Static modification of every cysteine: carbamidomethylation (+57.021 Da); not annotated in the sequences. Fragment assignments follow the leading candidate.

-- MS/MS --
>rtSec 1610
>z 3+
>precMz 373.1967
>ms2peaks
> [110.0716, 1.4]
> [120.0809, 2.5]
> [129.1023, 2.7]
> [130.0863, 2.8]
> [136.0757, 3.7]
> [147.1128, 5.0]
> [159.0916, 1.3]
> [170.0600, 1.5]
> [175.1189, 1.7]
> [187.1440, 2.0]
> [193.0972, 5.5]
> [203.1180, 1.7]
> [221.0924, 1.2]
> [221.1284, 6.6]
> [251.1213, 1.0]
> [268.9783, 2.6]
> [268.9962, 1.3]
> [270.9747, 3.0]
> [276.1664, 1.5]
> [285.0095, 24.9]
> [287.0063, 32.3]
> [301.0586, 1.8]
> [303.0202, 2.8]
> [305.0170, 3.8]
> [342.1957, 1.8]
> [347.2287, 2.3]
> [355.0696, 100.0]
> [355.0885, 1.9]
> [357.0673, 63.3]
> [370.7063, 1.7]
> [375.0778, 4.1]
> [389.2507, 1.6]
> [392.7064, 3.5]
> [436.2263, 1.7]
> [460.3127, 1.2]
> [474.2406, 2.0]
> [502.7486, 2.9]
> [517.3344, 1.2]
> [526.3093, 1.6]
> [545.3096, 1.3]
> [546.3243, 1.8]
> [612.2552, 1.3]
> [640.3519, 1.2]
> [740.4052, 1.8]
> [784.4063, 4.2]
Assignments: 175.1189 -> y1 +R | 276.1664 -> y2 +T | 389.2507 -> y3 +L | 526.3093 -> y4 +H | 640.3519 -> y5 +N | 784.4063 -> y7 +GS | 392.7064 -> y7(2+) | 474.2406 -> y8(2+) +Y | 502.7486 -> y9(2+) +G | 110.0716 -> imm H | 136.0757 -> imm Y
Possible identities:
1. IGYGSNHLTR (probable)
Molecular formula: C48H76N16O15 | Share of listed intensity explained: 8% | Bond coverage: 8 of 9 | Order not fixed by the main ion series: G4-S5

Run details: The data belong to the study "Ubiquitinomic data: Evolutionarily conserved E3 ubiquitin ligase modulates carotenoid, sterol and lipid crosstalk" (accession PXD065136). The sample is from Phaffia rhodozyma. Peptides were produced with trypsin as the protease. Instrument used: Q Exactive HF-X. Fragmentation used: HCD.